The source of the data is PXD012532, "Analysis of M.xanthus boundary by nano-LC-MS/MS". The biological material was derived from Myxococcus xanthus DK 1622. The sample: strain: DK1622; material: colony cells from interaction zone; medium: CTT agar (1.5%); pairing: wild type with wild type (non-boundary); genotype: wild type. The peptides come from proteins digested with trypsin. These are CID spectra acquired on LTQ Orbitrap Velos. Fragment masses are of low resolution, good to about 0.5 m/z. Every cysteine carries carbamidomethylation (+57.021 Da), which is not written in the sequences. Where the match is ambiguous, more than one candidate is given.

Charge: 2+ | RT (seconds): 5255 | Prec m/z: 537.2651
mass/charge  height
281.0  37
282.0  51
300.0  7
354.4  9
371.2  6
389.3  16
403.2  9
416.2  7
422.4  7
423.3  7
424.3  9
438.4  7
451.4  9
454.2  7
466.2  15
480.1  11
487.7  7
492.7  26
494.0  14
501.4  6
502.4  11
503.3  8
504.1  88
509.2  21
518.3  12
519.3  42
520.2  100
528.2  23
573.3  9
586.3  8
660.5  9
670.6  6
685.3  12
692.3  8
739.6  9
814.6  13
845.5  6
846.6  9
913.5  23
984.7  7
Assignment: GWGIGDVEVAA
Match confidence: probable
Also possible: n/a
Chemical formula: C48H72N12O16
Error: -3.0 ppm
Intensity explained: 17%
Neutral mass: 1072.516 Da
Order taken from the database: G1-I4, G5-D6
Ions assigned: 389.3 (y4) | 660.5 (y7) | 586.3 (b6) | 685.3 (b7) | 814.6 (b8) | 913.5 (b9) | 984.7 (b10) | 371.2 (y4-H2O) | 528.2 (precursor-H2O++)